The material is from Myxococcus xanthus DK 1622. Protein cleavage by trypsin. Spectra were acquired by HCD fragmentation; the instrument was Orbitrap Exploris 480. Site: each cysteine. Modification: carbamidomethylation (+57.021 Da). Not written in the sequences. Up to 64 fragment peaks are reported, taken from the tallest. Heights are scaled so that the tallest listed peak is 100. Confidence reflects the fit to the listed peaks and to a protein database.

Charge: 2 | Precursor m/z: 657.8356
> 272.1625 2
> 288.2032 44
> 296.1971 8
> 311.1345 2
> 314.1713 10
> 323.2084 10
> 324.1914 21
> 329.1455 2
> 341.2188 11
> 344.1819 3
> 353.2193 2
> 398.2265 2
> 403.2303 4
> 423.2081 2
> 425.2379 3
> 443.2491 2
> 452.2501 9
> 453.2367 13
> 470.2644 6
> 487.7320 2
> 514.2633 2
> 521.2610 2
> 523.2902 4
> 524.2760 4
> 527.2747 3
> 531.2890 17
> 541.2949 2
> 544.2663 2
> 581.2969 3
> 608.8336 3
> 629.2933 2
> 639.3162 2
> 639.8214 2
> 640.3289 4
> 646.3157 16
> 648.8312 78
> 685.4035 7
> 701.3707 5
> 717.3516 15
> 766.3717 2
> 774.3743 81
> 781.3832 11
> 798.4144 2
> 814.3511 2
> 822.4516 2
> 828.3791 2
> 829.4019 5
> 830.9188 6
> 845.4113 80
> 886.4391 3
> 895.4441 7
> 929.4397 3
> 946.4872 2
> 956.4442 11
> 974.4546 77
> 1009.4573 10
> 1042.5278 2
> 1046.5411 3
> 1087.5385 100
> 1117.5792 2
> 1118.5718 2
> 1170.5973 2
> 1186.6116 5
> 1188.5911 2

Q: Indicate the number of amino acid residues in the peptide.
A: 12 residues.

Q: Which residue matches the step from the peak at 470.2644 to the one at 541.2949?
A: The spacing of 71.0305 matches alanine (A), whose residue mass is 71.0371.

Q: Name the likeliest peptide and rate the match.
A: QVIEAGADQDLR
Certainty: 99%

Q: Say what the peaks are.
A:
288.2032 y2+
314.1713 internal-IEA
323.2084 b3-H2O+
324.1914 b3-NH3+
329.1455 internal-EAGA
341.2188 b3+
403.2303 y3+
423.2081 y8++
452.2501 b4-H2O+
453.2367 b4-NH3+
470.2644 b4+
487.7320 y9++
514.2633 y4-NH3+
523.2902 b5-H2O+
524.2760 b5-NH3+
531.2890 y4+
541.2949 b5+
581.2969 b6-NH3+
629.2933 y5-NH3+
646.3157 y5+
648.8312 precursor-H2O++
717.3516 y6+
766.3717 b8-H2O+
774.3743 y7+
828.3791 y8-NH3+
845.4113 y8+
956.4442 y9-H2O+
974.4546 y9+
1009.4573 b10-H2O+
1087.5385 y10+
1186.6116 y11+

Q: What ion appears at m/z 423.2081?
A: The ion observed at m/z 423.2081 is y8++. It represents the last 8 residues (AGADQDLR), charge 2+.